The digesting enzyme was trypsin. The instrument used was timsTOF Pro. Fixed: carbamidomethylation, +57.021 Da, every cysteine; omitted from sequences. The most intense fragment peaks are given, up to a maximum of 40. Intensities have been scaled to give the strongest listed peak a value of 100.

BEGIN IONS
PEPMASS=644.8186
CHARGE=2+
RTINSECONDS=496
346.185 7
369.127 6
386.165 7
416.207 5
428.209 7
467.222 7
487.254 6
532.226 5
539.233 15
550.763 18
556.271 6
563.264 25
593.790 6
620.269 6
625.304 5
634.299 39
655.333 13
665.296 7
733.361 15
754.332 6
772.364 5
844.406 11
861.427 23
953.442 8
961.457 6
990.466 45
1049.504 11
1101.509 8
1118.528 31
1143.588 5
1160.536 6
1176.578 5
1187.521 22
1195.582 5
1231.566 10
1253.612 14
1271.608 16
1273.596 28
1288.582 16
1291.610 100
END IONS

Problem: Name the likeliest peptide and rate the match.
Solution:
- AVQEQVASEKAE (confident)

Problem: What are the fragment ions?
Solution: y5 563.264, y6 634.299, y7 733.361, y8 861.427, y9 990.466, y10 1118.528, b4 428.209, b5 556.271, b6 655.333, y8-NH3 844.406, y10-NH3 1101.509, y10-H2O++ 550.763, b5-NH3 539.233, int(QEQ) 386.165

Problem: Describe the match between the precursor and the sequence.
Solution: Error in ppm: -6.2 (calculated m/z 644.8226).

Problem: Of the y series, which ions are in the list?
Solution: y5, y6, y7, y8, y9 and y10.

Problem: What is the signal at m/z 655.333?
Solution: The ion b6 accounts for m/z 655.333: the first 6 residues (AVQEQV), charge 1+.